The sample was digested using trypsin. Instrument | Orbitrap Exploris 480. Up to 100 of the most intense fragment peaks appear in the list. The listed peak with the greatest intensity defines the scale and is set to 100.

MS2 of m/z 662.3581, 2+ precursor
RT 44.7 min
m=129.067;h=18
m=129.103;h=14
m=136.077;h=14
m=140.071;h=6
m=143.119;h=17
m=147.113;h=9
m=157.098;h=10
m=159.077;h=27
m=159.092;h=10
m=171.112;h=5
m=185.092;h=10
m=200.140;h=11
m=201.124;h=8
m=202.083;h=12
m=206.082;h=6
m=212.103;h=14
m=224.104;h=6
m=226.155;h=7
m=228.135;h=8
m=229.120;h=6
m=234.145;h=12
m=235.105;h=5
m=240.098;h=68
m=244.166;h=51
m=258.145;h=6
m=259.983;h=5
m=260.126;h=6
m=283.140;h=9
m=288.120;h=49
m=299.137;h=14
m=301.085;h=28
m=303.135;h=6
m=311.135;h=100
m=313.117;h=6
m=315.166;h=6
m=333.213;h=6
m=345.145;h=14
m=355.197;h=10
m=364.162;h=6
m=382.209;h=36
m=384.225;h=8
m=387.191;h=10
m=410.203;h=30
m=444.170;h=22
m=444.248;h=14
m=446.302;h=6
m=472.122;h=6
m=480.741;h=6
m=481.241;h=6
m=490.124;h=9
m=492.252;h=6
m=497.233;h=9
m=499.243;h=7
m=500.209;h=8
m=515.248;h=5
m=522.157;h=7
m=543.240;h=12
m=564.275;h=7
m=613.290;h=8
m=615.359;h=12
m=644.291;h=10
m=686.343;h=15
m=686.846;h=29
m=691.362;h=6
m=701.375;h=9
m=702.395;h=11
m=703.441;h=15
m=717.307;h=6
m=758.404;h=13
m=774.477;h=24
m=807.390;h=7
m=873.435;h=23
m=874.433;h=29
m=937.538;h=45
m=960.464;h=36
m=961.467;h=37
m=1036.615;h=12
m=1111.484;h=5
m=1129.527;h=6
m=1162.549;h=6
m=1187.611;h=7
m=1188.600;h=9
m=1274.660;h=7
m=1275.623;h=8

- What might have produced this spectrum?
  TGEVYASAVIVSK 99%

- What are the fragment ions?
  147.11: y1 +K
234.15: y2 +S
333.21: y3 +V
446.30: y4 +I
703.44: y7 +SAV
774.48: y8 +A
937.54: y9 +Y
1036.62: y10 +V
159.08: b2 +TG
288.12: b3 +E
387.19: b4 +V
129.10: y1-18
260.13: a3
136.08: imm Y